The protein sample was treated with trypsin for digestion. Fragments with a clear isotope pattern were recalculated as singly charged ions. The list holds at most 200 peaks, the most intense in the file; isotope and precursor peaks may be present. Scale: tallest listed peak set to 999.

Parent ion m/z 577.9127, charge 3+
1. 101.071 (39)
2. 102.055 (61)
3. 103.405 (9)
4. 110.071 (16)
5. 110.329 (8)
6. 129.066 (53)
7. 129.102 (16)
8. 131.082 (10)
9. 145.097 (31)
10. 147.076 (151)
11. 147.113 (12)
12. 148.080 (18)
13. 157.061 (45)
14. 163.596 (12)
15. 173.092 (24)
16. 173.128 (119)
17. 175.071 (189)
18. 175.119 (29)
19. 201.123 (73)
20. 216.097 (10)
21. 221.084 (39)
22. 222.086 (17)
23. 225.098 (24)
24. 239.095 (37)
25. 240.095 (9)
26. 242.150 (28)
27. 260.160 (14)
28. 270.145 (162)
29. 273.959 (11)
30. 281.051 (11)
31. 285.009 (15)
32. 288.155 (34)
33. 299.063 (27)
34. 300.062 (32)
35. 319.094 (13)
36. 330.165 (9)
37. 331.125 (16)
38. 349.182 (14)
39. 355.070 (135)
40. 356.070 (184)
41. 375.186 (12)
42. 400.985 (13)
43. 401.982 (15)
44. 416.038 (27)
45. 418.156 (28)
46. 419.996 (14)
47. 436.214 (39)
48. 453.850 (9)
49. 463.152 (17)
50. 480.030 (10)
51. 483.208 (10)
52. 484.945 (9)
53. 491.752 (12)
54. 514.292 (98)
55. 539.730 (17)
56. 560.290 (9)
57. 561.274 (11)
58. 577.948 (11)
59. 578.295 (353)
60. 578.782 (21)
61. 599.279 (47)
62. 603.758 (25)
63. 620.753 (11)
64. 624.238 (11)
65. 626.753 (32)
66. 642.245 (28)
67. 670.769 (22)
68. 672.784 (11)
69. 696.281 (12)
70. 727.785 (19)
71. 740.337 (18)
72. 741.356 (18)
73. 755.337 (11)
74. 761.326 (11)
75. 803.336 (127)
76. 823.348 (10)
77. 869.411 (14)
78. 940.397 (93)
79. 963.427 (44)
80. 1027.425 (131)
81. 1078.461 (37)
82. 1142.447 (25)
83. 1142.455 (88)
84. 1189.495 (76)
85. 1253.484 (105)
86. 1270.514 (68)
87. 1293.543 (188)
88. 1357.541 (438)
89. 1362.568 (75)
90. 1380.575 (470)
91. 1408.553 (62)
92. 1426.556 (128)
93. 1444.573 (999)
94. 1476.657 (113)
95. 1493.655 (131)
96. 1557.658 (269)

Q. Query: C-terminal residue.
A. R (arginine).

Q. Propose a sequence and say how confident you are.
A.
1. SSLSSQDSHGM(+15.99)YSSSR (prob. 0.99)

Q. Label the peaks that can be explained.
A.
y(13) 1444.57
y(13)-CH4SO 1380.58
y(12) 1357.54
y(14) 1557.66
b(2) 175.07
y(12)-CH4SO 1293.54
b(3)-H2O 270.15
a(2) 147.08
y(14)-CH4SO 1493.66
y(9) 1027.43
y(13)-H2O 1426.56
y(7) 803.34
int. SL-CO 173.13
y(11)-NH3 1253.48
y(8) 940.40
y(10) 1142.46
int. SL 201.12
y(11) 1270.51
y(5) 599.28
b(2)-H2O 157.06
y(9)-CH4SO 963.43
Q immonium 101.07
y(4) 436.21
y(10)-CH4SO 1078.46
b(3) 288.16
y(11)-H2O 2+ 626.75
y(1) 175.12
int. SSQD 418.16
int. SH 225.10
a(2) isotope 148.08
int. SQD 331.13
H immonium 110.07
y(3) 349.18
a(3) 260.16
b(4) 375.19
int. SQ 216.10

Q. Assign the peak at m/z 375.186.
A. m/z 375.186: b(4), the first 4 residues (SSLS), charge 1+.

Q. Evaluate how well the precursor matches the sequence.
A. m/z calculated: 577.9128. Resulting error: -0.2 ppm.

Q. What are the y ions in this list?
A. y1, y3, y4, y5, y7, y8, y9, y10, y11, y12, y13 and y14.

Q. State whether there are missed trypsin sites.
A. Count: 0.